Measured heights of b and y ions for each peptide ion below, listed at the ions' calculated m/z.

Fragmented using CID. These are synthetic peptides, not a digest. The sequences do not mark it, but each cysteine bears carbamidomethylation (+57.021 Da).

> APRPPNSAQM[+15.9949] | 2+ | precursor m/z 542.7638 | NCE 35
166.053;220 y1
294.112;220 y2
325.198;520 b3
360.693;10 b7^2
365.149;80 y3
396.212;70 b8^2
422.251;30 b4
452.181;280 y4
458.719;50 y8^2
460.241;510 b9^2
507.245;230 y9^2
519.304;70 b5
633.347;250 b6
663.277;20 y6
720.379;190 b7
760.329;800 y7
791.416;950 b8
916.431;70 y8
919.474;1000 b9

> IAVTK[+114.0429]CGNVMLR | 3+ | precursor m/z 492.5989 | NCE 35
175.119;20 y1
185.128;110 b2
259.660;10 y4^2
284.197;30 b3
288.203;30 y2
385.245;30 b4
394.210;20 b6^2
419.243;120 y3
422.721;30 b7^2
425.207;110 y7^2
479.742;110 b8^2
518.312;50 y4
529.277;50 b9^2
546.276;80 y8^2
594.797;20 b10^2
596.800;330 y9^2
627.382;30 b5
632.355;50 y5
646.334;1000 y10^2
651.339;20 b11^2
681.853;180 y11^2
689.376;30 y6
849.407;10 y7

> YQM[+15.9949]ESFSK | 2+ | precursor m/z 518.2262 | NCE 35
234.145;60 y2
292.129;370 b2
381.213;60 y3
436.695;150 y7^2
439.165;60 b3
468.245;220 y4
568.207;40 b4
597.288;200 y5
655.239;20 b5
744.323;1000 y6
802.308;20 b6
872.382;60 y7
889.340;30 b7

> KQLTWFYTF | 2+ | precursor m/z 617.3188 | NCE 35
257.161;10 b2
267.134;540 y2
370.245;160 b3
430.197;320 y3
471.293;320 b4
484.255;40 b7^2
534.779;680 b8^2
577.266;480 y4
657.372;690 b5
763.345;260 y5
804.440;640 b6
864.393;200 y6
967.504;1000 b7
977.477;70 y7
1068.551;600 b8

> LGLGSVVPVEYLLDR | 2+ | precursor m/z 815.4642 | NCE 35
428.250;10 b5
516.314;20 y4
527.319;40 b6
626.387;130 b7
679.377;30 y5
730.411;20 y13^2
808.420;10 y6
907.488;10 y7
1004.541;1000 y8
1103.609;440 y9
1202.678;80 y10
1289.710;40 y11
1346.731;30 y12

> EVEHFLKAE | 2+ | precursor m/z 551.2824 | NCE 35
219.098;250 y2
229.118;40 b2
230.642;20 y4^2
304.176;10 y5^2
347.193;250 y3
358.161;30 b3
372.706;280 y6^2
437.227;150 y7^2
442.237;110 b7^2
460.277;1000 y4
477.756;640 b8^2
486.761;150 y8^2
495.220;160 b4
607.345;350 y5
642.288;250 b5
744.404;340 y6
755.372;380 b6
873.446;160 y7
883.467;240 b7
954.504;80 b8

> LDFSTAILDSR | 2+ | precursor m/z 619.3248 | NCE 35
229.118;118 b2
262.151;430 y2
376.187;151 b3
377.178;634 y3
463.219;118 b4
490.262;1000 y4
505.269;344 y9^2
562.783;21 y10^2
564.266;151 b5
603.346;903 y5
635.304;365 b6
674.383;742 y6
748.388;495 b7
775.431;484 y7
861.472;376 b8
862.463;656 y8
976.499;204 b9
1009.531;462 y9
1063.531;21 b10
1124.558;43 y10